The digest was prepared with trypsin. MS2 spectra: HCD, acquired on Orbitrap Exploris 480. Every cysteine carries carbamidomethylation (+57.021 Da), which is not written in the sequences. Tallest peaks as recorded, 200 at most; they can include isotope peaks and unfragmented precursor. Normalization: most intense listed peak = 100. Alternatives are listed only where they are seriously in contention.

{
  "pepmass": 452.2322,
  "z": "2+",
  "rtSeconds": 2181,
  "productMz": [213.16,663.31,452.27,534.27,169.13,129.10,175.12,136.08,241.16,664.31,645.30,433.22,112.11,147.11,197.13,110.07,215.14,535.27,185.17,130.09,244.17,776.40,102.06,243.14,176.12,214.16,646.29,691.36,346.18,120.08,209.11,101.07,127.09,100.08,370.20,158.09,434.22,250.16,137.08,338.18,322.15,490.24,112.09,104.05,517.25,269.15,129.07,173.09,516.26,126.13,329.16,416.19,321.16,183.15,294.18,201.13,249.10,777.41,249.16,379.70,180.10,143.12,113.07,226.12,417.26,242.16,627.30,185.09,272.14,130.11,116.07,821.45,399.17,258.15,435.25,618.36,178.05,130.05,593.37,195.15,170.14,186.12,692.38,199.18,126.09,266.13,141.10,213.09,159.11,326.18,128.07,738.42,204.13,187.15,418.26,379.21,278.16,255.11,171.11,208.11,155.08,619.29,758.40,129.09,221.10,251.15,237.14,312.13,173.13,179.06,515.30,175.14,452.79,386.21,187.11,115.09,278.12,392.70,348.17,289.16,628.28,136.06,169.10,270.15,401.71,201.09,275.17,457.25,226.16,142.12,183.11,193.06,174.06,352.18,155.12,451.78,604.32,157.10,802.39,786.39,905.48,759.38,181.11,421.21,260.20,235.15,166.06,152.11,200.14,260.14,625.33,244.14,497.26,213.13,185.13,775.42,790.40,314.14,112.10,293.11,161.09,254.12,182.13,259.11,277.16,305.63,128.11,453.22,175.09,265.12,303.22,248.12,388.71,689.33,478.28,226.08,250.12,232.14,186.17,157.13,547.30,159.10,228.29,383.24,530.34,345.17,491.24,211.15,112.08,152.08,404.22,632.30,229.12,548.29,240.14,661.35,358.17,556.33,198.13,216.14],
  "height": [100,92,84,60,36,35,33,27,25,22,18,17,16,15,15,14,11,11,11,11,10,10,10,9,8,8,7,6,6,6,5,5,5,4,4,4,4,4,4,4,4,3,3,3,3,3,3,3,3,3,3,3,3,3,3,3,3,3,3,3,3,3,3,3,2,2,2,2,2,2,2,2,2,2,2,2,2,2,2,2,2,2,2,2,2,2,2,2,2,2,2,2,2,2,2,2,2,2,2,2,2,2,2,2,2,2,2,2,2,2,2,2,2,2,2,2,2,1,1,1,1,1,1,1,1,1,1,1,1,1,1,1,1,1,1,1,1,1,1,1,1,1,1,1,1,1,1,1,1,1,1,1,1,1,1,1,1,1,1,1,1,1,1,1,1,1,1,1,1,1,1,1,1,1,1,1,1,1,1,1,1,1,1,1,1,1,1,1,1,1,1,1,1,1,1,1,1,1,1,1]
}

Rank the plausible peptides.
[Delta:H(2)C(2)]-TLETSGNR
Probability correct: 85%
Alternatives: none

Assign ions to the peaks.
[(100.08, "a1"), (102.06, "imm E"), (112.09, "imm R-NH3"), (128.07, "b1"), (158.09, "y1-NH3"), (159.10, "y1-NH3 iso1"), (175.12, "y1"), (176.12, "y1 iso1"), (208.11, "y4-H2O(2+)"), (213.16, "a2"), (214.16, "a2 iso1"), (215.14, "int LE-CO"), (216.14, "int LE-CO iso1"), (241.16, "b2"), (242.16, "b2 iso1"), (243.14, "int LE"), (244.14, "int LE iso1"), (272.14, "y2-NH3"), (289.16, "y2"), (329.16, "y3-NH3"), (346.18, "y3"), (370.20, "b3"), (379.70, "y7-H2O(2+)"), (416.19, "y4-NH3"), (433.22, "y4"), (434.22, "y4 iso1"), (534.27, "y5"), (535.27, "y5 iso1"), (645.30, "y6-H2O"), (663.31, "y6"), (664.31, "y6 iso1"), (776.40, "y7")]

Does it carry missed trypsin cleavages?
No.

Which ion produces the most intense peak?
m/z 213.16 corresponds to a2, i.e. the first 2 residues (TL), charge 1+, minus CO.

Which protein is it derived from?
30K protein 2 (101735447, E5EVW2), residues 226 to 233; number of other genes with the same peptide: 1.